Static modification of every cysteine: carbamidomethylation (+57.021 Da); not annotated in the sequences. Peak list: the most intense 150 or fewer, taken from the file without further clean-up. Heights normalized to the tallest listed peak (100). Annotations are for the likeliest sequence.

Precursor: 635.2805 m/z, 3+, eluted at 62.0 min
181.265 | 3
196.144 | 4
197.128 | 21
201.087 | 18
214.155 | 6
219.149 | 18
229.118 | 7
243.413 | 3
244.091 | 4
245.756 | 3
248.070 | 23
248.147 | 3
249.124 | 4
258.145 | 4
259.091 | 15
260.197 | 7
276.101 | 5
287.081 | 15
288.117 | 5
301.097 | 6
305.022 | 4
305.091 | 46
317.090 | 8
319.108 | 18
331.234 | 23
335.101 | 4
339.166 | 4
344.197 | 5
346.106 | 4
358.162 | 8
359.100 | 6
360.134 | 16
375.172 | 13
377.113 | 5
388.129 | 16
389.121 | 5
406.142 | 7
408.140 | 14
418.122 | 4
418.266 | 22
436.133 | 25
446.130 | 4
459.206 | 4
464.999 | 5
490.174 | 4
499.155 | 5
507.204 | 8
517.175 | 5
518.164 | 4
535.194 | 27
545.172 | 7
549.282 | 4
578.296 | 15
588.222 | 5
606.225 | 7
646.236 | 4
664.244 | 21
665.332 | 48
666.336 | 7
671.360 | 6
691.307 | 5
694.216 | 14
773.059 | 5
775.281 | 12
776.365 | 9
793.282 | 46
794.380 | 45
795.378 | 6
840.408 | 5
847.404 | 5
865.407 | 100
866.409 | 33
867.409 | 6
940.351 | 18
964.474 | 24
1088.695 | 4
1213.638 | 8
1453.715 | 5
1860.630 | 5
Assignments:
  260.197 y2
  331.234 y3
  418.266 y4
  578.296 y5
  665.332 y6
  794.380 y7
  865.407 y8
  964.474 y9
  248.070 b2
  305.091 b3
  436.133 b4
  535.194 b5
  664.244 b6
  793.282 b7
  940.351 b8
  776.365 y7-H2O
  847.404 y8-H2O
  287.081 b3-H2O
  418.122 b4-H2O
  646.236 b6-H2O
  775.281 b7-H2O
  408.140 a4
  507.204 a5
  201.087 internal AE
  229.118 internal VE
  259.091 internal EE
  276.101 internal SGM
  288.117 internal AES
  301.097 internal CSA-H2O
  317.090 internal SCS-H2O
  319.108 internal CSA
  335.101 internal SCS
  358.162 internal VEE
  359.100 internal ESC-H2O
  375.172 internal SGMV
  377.113 internal ESC
  406.142 internal SCSA
  666.336 y6 iso1
  795.378 y7 iso1
  866.409 y8 iso1
  867.409 y8 iso2
Plausible peptides:
#1 CSGMVEEFVAESCSAIK (0.99)
Modifications: only the fixed ones
Elemental formula: C78H126N20O29S3
Precursor error: +1.8 ppm
Matched intensity: 76%
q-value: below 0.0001
Neutral mass: 1902.820 Da
Order not fixed by the main ion series: C1-S2, I16-K17

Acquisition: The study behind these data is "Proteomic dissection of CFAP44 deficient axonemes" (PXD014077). Taxonomy: Leishmania mexicana MHOM/GT/2001/U1103. Sample details: strain: MHOM/GT/2001/U1103 Cas9 T7; material: flagellar skeletons (axonemes) of promastigotes; genotype: parental (Cas9 T7); extract: detergent- and salt-insoluble flagellar skeleton fraction. Proteins were proteolysed with trypsin. The measurements used Q Exactive as the mass spectrometer and HCD for fragmentation.